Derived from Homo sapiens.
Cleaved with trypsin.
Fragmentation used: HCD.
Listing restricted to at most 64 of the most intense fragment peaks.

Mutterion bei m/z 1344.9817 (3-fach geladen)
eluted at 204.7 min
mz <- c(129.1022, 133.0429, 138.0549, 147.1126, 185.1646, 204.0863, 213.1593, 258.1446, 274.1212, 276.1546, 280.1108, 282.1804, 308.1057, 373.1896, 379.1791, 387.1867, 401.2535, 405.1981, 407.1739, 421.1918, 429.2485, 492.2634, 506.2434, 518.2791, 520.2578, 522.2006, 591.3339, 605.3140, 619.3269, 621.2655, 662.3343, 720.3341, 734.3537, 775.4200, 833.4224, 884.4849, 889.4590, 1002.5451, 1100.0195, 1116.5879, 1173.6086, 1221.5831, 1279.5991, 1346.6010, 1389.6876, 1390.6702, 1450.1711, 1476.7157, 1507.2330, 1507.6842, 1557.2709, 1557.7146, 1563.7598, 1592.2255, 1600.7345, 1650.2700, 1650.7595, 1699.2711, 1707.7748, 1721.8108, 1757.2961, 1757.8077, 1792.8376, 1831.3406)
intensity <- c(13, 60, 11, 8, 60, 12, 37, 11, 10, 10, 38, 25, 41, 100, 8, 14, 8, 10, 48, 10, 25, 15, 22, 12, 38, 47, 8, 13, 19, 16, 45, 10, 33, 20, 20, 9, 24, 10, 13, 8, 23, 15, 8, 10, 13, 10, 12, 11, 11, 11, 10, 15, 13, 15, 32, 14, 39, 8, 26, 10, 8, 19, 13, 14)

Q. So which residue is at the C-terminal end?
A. K = lysine.

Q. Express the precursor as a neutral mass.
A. 4031.923 Da, found by subtracting 1.00728 from the m/z and multiplying the difference by 3.

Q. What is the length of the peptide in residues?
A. The peptide is 37 residues long.

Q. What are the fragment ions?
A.
y1-H2O 129.1022
immonium C(cam) 133.0429
y1 147.1126
a2 185.1646
b2 213.1593
y2-H2O 258.1446
internal IC[Carbamidomethyl] 274.1212
y2 276.1546
internal C[Carbamidomethyl]F-CO 280.1108
internal C[Carbamidomethyl]F 308.1057
b3 373.1896
y3-H2O 387.1867
y3 405.1981
internal C[Carbamidomethyl]FV 407.1739
internal IC[Carbamidomethyl]F 421.1918
a4 492.2634
y4 518.2791
b4 520.2578
internal C[Carbamidomethyl]FVD 522.2006
a5 591.3339
y5 605.3140
b5 619.3269
y6 662.3343
b6 734.3537
y7 775.4200
b7 833.4224
y8 889.4590
y9 1002.5451
y21 2+ 1100.0195
y10 1116.5879
y11 1173.6086
y23 2+ 1221.5831
y13 1389.6876
y27 2+ 1450.1711
b28-NH3 2+ 1507.6842
y15 1563.7598
y30-NH3 2+ 1592.2255
y31 2+ 1650.2700
y16 1650.7595
y32-NH3 2+ 1699.2711
y17 1721.8108
y18 1792.8376

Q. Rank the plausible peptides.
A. {"VIC[Carbamidomethyl]FVDVSTLNVEDKDYKDAASSSSEGNLNLGSLEEK": "almost certain"}

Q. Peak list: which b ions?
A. b2, b3, b4, b5, b6 and b7.

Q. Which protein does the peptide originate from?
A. A-kinase anchor protein 4 (AKAP4, Q5JQC9), residues 41 to 77.

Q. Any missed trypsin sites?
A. No cut occurred after K15 and K18, so the count is 2.

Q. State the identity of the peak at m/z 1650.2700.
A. m/z 1650.2700 = y31 2+; the last 31 residues (VSTLNVEDKDYKDAASSSSEGNLNLGSLEEK), charge 2+.